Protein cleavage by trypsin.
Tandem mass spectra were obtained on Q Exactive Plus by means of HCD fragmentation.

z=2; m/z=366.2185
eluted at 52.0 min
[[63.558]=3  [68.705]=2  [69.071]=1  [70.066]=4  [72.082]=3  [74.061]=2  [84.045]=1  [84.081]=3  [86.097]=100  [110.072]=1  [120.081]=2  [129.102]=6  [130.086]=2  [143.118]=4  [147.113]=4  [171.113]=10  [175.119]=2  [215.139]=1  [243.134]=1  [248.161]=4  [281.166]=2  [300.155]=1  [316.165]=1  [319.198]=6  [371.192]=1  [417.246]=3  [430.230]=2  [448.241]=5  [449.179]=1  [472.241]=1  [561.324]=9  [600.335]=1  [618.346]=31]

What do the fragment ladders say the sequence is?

The precursor at m/z 366.2185, charge 2+, has a neutral mass of 730.422 Da.

The y ladder begins at 19.018 (water plus a proton) and is read from the C-terminus:
y1 147.113: +128.095 = K
y2 248.161: +101.048 = T
y3 319.198: +71.037 = A
y4 448.241: +129.043 = E
y5 561.324: +113.083 = L/I
y6 618.346: +57.022 = G
Subtracting the last y ion from MH+: 113.08 = L/I

The peptide that matches is LGLEATK, with a calculated mass of 730.423 Da. The mass differences alone cannot distinguish L from I.

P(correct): 99%
Matched peaks:
m/z 74.061: immonium T
m/z 84.045: immonium E-H2O
m/z 84.081: immonium K-NH3
m/z 86.097: immonium L/I
m/z 129.102: y1-H2O
m/z 130.086: y1-NH3
m/z 143.118: a2
m/z 147.113: y1
m/z 171.113: b2
m/z 215.139: internal LE-CO
m/z 243.134: internal LE
m/z 248.161: y2
m/z 281.166: y5²⁺
m/z 300.155: internal GLE
m/z 319.198: y3
m/z 371.192: internal GLEA
m/z 430.230: y4-H2O
m/z 448.241: y4
m/z 561.324: y5
m/z 600.335: y6-H2O
m/z 618.346: y6